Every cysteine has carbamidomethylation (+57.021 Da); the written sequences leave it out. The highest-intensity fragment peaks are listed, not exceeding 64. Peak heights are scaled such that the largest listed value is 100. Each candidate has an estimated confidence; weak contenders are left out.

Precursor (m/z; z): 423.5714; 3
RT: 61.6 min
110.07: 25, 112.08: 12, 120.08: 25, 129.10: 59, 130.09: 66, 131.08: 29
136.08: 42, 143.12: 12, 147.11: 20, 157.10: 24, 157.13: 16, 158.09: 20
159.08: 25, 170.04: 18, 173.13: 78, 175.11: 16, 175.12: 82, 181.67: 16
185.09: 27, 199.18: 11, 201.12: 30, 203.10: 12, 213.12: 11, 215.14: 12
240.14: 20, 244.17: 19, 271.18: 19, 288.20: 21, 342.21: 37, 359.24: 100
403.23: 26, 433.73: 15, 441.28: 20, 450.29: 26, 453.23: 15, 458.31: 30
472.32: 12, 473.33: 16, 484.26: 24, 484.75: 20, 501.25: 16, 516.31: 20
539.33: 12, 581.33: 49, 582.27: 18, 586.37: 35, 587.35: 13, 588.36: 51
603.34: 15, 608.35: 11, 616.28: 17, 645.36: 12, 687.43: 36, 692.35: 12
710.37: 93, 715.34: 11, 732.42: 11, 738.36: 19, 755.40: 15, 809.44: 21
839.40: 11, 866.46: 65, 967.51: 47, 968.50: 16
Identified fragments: y1+ +R 175.12, y3+ +YY 501.25, y4+ +D 616.28, y5+ +V 715.34, b4+ 441.28, y1-NH3+ 158.09, Imm-Y 136.08
Candidate peptides:
- KAQIIVDYYR (90%)
Precursor error: -0.1 ppm
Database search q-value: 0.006
From protein: Ribonucleoside-diphosphate reductase subunit beta nrdF1 (nrdF1, P9WH73)
Location: 137-146
Protein's organism: Mycobacterium tuberculosis
Order not shown by the fragments: K1-I4

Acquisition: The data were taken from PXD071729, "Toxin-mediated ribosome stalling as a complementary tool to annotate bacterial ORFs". Sample species: Mycobacterium tuberculosis H37Rv. The proteins had been digested by trypsin. Instrument = Orbitrap Eclipse.